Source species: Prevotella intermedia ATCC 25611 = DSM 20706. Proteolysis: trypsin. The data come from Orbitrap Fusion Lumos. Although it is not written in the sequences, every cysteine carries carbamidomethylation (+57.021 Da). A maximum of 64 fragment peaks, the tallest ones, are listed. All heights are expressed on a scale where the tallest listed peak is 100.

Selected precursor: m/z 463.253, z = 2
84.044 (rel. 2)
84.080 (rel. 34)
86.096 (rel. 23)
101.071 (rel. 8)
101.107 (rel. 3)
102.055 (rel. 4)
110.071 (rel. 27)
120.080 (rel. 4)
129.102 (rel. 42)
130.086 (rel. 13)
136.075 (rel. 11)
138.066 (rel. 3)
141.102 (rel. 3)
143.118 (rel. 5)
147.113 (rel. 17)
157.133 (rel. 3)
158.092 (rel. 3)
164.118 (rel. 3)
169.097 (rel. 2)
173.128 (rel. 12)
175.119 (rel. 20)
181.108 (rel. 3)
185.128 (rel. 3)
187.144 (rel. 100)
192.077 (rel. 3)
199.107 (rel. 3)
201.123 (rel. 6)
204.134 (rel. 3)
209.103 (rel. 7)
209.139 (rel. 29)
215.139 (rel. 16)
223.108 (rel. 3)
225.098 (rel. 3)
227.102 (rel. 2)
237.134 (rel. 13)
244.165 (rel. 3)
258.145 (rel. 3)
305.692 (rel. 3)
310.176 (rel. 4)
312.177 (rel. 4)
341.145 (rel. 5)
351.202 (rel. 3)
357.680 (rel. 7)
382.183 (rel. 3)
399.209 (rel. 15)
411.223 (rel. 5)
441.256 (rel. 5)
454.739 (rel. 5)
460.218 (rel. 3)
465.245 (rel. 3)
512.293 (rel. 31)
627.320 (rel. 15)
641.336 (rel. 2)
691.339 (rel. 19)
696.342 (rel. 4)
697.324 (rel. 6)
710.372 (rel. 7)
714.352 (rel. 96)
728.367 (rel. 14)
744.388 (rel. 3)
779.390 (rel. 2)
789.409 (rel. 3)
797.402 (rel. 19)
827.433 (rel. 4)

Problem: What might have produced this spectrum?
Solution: KSALDTYK, firm

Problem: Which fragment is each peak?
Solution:
imm K-NH3	84.080
imm L/I	86.096
a1	101.107
y1-H2O	129.102
y1-NH3	130.086
imm Y	136.075
y1	147.113
b2-NH3	199.107
b5^2+	258.145
y2	310.176
y7^2+	399.209
y3	411.223
p-NH3^2+	454.739
y6	710.372
b7	779.390
y7	797.402

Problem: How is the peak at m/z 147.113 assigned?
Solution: The peak at m/z 147.113 comes from y1, that is, the last residue (K), charge 1+.

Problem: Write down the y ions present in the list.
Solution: y1, y2, y3, y6 and y7.

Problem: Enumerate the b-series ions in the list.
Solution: b5 and b7.